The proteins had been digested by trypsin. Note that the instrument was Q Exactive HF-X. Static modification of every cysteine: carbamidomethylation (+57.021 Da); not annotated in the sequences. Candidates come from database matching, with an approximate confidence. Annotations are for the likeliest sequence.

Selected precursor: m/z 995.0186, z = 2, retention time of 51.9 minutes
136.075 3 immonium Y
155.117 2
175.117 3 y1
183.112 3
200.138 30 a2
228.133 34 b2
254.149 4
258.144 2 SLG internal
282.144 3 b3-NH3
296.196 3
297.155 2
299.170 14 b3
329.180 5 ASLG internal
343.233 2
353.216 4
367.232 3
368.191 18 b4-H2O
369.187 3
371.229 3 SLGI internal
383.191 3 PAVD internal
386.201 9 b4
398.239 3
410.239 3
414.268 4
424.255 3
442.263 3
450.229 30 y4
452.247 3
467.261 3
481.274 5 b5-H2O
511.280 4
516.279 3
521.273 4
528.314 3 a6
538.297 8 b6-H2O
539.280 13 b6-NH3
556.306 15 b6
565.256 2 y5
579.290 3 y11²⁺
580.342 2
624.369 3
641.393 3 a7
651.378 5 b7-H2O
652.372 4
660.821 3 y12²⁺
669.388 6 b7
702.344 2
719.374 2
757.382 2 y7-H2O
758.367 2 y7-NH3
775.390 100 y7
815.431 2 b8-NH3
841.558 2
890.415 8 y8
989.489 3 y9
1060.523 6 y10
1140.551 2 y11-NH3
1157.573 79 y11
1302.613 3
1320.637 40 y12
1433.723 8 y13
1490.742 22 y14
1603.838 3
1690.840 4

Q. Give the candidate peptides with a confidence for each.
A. NIASLGIYPAVDPLDSTSR
Confidence: 99%